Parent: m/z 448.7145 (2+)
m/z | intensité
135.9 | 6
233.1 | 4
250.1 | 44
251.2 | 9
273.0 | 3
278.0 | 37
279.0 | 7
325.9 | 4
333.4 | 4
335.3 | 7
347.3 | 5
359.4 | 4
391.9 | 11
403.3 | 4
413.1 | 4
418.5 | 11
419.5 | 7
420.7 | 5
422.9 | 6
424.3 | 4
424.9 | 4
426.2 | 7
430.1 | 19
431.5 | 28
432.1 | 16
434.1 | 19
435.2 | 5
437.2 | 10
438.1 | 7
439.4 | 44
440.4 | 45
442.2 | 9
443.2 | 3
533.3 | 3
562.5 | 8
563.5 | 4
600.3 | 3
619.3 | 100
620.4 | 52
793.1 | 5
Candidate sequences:
  NYGQSTAR - 0.98
Chemical formula: C36H57N13O14 | Matched intensity: 58% | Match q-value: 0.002 | Precursor neutral mass: 895.414 Da | Residues whose order the peaks leave open: T6-R8
Fragment matches:
347.3 y3
434.1 y4
562.5 y5
619.3 y6
391.9 y7^2
278.0 b2
335.3 b3
533.3 b5-NH3
250.1 a2
439.4 p-H2O^2
135.9 imm Y
620.4 y6 iso1

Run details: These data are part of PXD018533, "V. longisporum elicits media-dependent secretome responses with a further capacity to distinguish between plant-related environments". Biological source: Verticillium longisporum. Sample details: strain: Vl43; material: culture supernatant (exoproteome); medium: simulated xylem medium; time: 4 days in test medium after 4 days pre-culture. The proteins had been digested by trypsin. Instrument: LTQ Orbitrap Velos, CID. MS2 resolution: low (0.5 m/z tolerance).